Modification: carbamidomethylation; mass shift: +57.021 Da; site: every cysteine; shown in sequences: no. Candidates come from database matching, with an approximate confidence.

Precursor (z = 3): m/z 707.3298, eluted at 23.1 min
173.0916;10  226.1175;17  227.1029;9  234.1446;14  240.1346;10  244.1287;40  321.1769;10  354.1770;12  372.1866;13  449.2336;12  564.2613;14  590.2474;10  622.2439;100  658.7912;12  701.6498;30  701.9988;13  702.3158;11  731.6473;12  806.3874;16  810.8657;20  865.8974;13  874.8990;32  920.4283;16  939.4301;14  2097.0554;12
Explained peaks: 226.12 = b2-H2O+, 227.10 = b2-NH3+, 234.14 = y2+, 244.13 = b2+, 321.18 = y3+, 354.18 = b3-H2O+, 372.19 = b3+, 449.23 = y4+, 564.26 = y5+, 701.65 = parent-NH3+++, 702.32 = y12-NH3++, 806.39 = y7+, 810.87 = y14++, 865.90 = y15-H2O++, 874.90 = y15++, 920.43 = y8+
Hits:
1. DKQQAEENEKNLEDQSSK | 0.99
PTMs: none; Elemental formula: C84H138N26O38; Monoisotopic mass: 2118.9665 Da; Mass error: +0.5 ppm; From protein: Raftlin (RFTN1, Q14699); Position in protein: 470-487; Taxon: Homo sapiens; Measured neutral mass: 2118.968 Da

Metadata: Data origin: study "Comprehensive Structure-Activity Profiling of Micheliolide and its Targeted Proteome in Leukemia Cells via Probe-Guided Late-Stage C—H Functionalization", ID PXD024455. Sample source (organism): Homo sapiens. Experimental condition: strain: M9-ENL1; material: cell lysate; extract: neutravidin pull-down with biotinylated micheliolide probe. The digestion used trypsin. The fragmentation method was HCD, and the measurements were made on Q Exactive Plus.